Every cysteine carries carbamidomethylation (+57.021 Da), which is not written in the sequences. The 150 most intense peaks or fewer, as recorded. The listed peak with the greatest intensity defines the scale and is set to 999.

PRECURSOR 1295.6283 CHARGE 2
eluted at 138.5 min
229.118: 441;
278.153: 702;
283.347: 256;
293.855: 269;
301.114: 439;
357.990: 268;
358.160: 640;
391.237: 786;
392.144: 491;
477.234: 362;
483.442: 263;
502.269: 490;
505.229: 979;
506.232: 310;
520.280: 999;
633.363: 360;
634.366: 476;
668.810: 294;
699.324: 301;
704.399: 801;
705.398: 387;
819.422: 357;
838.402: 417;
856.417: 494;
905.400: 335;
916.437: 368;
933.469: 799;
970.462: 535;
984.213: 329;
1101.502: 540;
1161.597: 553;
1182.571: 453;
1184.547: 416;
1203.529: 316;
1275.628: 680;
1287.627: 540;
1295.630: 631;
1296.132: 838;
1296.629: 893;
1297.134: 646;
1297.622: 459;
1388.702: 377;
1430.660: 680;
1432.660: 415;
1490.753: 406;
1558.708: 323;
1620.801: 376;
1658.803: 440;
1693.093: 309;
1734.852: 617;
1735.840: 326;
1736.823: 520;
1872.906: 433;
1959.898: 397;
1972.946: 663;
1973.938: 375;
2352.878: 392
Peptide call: LDEFITHNMTLDQVNDAIELMK
Conf.: confident, 99%
Other contenders: none
Mods: none; Matched intensity: 69%; Backbone bonds with an ion: 18 of 21; Measured neutral mass: 2589.242 Da; Order taken from the database: L1-D2, T6-H7, M21-K22
Peak labels: 229.118 (b_2); 278.153 (y_2); 301.114 (internal-NDA); 358.160 (b_3); 391.237 (y_3); 392.144 (internal-DEF); 477.234 (a_4); 502.269 (y_4-H2O); 505.229 (b_4); 506.232 (b_4 isotope); 520.280 (y_4); 633.363 (y_5); 704.399 (y_6); 705.398 (y_6 isotope); 819.422 (y_7); 838.402 (b_7-H2O); 856.417 (b_7); 916.437 (y_8-NH3); 933.469 (y_8); 970.462 (b_8); 1101.502 (b_9); 1184.547 (b_10-H2O); 1275.628 (y_11); 1295.630 (parent^2); 1296.132 (parent^2 isotope); 1296.629 (parent^2 2nd isotope); 1297.134 (parent^2 3rd isotope); 1388.702 (y_12); 1430.660 (b_12); 1558.708 (b_13); 1620.801 (y_14); 1734.852 (y_15); 1972.946 (y_17); 1973.938 (y_17 isotope)

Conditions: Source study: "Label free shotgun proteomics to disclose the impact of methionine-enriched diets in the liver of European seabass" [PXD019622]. The sample comes from Dicentrarchus labrax. The sample: material: liver; time: 85 days of feeding. Proteins were subjected to digestion with trypsin. The instrument was Q Exactive.